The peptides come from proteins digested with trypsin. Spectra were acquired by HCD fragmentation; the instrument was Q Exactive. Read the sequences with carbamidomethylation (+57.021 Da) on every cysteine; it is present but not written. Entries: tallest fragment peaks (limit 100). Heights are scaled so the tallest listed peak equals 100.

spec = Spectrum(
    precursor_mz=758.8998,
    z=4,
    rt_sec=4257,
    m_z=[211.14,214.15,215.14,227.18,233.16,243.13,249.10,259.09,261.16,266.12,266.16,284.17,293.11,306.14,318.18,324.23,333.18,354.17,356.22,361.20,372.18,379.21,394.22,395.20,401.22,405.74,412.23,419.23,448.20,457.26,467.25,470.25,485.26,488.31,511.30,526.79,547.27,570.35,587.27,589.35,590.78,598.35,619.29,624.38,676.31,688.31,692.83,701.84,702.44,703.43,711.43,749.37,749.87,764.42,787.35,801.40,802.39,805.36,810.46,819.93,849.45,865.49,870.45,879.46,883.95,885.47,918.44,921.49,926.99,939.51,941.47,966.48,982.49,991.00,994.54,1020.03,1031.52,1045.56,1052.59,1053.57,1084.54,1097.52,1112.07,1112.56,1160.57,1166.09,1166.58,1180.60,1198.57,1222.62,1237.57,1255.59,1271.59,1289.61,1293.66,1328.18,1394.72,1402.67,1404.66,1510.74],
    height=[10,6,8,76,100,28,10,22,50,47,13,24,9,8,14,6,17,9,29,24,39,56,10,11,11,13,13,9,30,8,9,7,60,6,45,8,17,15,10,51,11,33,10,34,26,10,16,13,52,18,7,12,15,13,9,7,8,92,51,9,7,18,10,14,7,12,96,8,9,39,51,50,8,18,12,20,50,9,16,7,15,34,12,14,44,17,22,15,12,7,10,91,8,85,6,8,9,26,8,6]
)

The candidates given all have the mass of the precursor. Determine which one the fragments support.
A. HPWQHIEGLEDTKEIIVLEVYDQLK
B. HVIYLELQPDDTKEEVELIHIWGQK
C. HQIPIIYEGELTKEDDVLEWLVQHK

Best fit: C
Ion types: b and y; matched: 1 for A, 1 for B and 30 for C.

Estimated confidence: firm
Labelled peaks:
| m/z | ion |
|---|---|
| 379.21 | b(3) |
| 810.46 | y(6) |
| 589.35 | b(5) |
| 941.47 | b(16)(2+) |
| 266.12 | b(2) |
| 511.30 | y(4) |
| 939.51 | y(7) |
| 624.38 | y(5) |
| 361.20 | b(3)-H2O |
| 284.17 | y(2) |
| 1020.03 | y(17)(2+) |
| 991.00 | b(17)(2+) |
| 865.49 | b(7) |
| 1166.09 | y(19)(2+) |
| 1052.59 | y(8) |
| 1084.54 | y(18)(2+) |
| 1180.60 | b(10) |
| 412.23 | y(3) |
| 405.74 | y(6)(2+) |
| 266.16 | y(2)-H2O |
| 1112.07 | b(19)(2+) |
| 885.47 | y(22)(3+) |
| 994.54 | b(8) |
| 395.20 | y(3)-NH3 |
| 394.22 | y(3)-H2O |
| 249.10 | b(2)-NH3 |
| 870.45 | y(14)(2+) |
| 1394.72 | b(12) |
| 926.99 | y(15)(2+) |
| 819.93 | y(13)(2+) |
| 982.49 | b(17)-NH3(2+) |
| 921.49 | y(7)-H2O |
| 526.79 | y(8)(2+) |
| 1222.62 | y(20)(2+) |
| 883.95 | b(15)(2+) |
| 470.25 | y(7)(2+) |
| 1510.74 | y(12) |
| 324.23 | internal-IPI |